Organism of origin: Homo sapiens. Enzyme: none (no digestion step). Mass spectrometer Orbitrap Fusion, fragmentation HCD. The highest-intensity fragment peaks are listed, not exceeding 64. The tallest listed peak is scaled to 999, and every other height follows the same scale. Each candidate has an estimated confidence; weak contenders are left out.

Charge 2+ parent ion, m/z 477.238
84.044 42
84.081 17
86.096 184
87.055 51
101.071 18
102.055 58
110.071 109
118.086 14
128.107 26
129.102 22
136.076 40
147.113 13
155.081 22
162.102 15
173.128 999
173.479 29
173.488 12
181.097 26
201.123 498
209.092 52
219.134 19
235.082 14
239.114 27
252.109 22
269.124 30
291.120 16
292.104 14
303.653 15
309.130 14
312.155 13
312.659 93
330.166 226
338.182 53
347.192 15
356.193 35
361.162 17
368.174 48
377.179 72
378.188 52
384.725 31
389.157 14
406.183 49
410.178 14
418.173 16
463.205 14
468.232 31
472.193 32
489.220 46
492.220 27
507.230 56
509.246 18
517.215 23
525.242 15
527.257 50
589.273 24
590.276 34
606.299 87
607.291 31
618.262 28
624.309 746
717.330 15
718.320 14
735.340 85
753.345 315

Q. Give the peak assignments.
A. 118.086 y1 +V, 219.134 y2 +T, 356.193 y3 +H, 527.257 y5 +GN, 624.309 y6 +P, 312.659 y6^2, 753.345 y7 +E, 377.179 y7^2, 201.123 b2 +SL, 330.166 b3 +E, 735.340 b7, 368.174 b7^2, 338.182 y3-H2O, 509.246 y5-H2O, 606.299 y6-H2O, 303.653 y6-H2O^2, 312.155 b3-H2O, 717.330 b7-H2O, 718.320 b7-NH3, 173.128 a2, 468.232 parent-H2O^2, 155.081 internal PG, 239.114 internal HT, 252.109 internal NH, 269.124 internal PGN, 309.130 internal GNH, 406.183 internal PGNH, 410.178 internal GNHT, 507.230 internal PGNHT, 84.044 immonium E-H2O, 86.096 immonium L/I, 87.055 immonium N, 102.055 immonium E, 110.071 immonium H

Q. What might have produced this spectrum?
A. {"SLEPGNHTV": "firm, 99%"}

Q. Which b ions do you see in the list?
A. b2, b3 and b7.

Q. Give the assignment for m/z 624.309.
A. The ion y6 accounts for m/z 624.309: the last 6 residues (PGNHTV), charge 1+.